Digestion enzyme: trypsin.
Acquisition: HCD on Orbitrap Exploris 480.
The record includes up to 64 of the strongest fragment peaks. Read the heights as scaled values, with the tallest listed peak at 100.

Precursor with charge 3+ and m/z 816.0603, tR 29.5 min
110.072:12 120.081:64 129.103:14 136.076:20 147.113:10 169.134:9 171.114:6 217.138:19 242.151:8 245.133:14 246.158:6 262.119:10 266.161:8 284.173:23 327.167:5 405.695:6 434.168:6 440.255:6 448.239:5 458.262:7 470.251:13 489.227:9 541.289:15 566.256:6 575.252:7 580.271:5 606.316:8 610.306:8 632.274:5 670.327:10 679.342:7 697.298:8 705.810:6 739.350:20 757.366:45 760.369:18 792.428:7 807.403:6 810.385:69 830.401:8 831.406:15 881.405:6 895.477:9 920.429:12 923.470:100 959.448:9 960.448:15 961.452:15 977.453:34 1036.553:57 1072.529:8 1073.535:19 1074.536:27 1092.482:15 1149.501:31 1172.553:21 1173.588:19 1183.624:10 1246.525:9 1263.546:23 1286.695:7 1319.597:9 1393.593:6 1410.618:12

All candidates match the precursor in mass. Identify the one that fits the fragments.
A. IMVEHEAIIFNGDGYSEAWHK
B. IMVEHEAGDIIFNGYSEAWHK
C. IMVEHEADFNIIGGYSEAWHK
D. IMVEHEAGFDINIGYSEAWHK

IMVEHEAIIFNGDGYSEAWHK, choice A.

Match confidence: high, 99%
Peak identities: b8 923.470; b7 810.385; F immonium 120.081; b9 1036.553; y6 757.366; y8 977.453; y10 1149.501; y2 284.173; y11 1263.546; Y immonium 136.076; b6 739.350; a2 217.138; y4 541.289; y9 1092.482; b2 245.133; y1-H2O 129.103; y3 470.251; y12 1410.618; y7 920.429; H immonium 110.072; y5 670.327; y1 147.113; b10 1183.624; int(FN) 262.119; y8(2+) 489.227; y8-H2O 959.448; a8 895.477; y11-NH3 1246.525; y2-H2O 266.161; y12-NH3(2+) 697.298; b5 610.306; y10(2+) 575.252; int(FNGD) 434.168; y12-NH3 1393.593; y12(2+) 705.810; b7(2+) 405.695; y11(2+) 632.274